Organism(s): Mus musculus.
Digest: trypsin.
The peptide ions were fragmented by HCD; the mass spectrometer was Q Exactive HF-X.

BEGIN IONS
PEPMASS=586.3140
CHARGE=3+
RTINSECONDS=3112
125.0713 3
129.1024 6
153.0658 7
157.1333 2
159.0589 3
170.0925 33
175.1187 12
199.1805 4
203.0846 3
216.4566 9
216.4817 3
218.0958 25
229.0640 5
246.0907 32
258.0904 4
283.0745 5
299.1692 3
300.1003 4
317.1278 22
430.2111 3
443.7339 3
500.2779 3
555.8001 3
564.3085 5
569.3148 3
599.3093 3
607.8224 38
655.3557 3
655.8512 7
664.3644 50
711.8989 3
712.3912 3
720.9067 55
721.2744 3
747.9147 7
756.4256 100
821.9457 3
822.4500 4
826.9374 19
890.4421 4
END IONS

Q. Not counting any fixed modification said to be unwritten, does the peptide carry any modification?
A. The answer is no.

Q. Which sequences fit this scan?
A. NMALLSQLYHSPARR - 0.99

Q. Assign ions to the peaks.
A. 175.1187 (y1), 203.0846 (internal-MA), 218.0958 (a2), 229.0640 (b2-NH3), 246.0907 (b2), 300.1003 (b3-NH3), 317.1278 (b3), 430.2111 (b4), 443.7339 (y7++), 500.2779 (y8++), 564.3085 (y9++), 569.3148 (y5-NH3), 599.3093 (y10-NH3++), 607.8224 (y10++), 655.3557 (y11-H2O++), 655.8512 (y11-NH3++), 664.3644 (y11++), 711.8989 (y12-H2O++), 712.3912 (y12-NH3++), 720.9067 (y12++), 747.9147 (y13-NH3++), 756.4256 (y13++), 821.9457 (y14++), 822.4500 (y14++ isotope)

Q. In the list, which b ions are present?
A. b2, b3 and b4.

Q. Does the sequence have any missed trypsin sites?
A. Missed cleavage count: 1; located after R14.

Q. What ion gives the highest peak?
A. m/z 756.4256 is due to y13++, that is, the last 13 residues (ALLSQLYHSPARR), charge 2+.